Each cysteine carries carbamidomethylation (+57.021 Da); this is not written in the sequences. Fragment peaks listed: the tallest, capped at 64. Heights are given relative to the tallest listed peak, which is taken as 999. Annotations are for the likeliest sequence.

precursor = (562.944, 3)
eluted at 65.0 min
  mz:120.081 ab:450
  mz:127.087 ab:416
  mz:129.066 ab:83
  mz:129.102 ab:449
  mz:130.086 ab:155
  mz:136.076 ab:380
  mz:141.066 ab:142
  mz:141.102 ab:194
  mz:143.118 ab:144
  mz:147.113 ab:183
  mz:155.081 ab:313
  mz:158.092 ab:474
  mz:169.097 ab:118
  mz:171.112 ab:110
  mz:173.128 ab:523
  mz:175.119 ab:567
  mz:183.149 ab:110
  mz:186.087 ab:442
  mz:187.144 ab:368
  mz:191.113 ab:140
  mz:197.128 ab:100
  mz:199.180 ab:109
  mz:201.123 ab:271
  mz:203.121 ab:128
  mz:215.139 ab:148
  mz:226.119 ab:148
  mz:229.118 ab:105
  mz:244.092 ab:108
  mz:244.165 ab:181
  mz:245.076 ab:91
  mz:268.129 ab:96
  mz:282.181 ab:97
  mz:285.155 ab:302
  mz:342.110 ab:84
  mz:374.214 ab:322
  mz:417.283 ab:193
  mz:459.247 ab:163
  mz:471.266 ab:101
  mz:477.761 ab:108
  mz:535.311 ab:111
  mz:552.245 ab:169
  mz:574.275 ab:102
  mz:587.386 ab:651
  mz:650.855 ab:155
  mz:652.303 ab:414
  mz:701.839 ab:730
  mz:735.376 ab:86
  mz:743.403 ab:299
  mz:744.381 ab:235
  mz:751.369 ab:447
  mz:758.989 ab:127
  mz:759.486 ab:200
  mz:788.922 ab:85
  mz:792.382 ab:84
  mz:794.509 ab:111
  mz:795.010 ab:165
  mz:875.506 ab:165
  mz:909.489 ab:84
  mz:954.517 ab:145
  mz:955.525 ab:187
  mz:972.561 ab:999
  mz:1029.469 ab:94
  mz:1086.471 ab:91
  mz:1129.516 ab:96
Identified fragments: 120.081 [Imm-F]; 136.076 [Imm-Y]; 158.092 [a2]; 175.119 [y1]; 186.087 [b2]; 268.129 [b3-NH3]; 285.155 [b3]; 374.214 [y3]; 552.245 [y9++]; 652.303 [y11++]; 701.839 [y12++]; 751.369 [y13++]
Sequence: NAVVTVPAYFNDAQR plus a sodium ion in place of a proton (+21.982 Da), site not determined - tentative
Neutral mass: 1685.810 Da

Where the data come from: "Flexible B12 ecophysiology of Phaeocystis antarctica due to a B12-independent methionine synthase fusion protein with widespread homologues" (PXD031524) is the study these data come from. The biological material was derived from Phaeocystis antarctica. Cleaved with trypsin. Acquired on Q Exactive.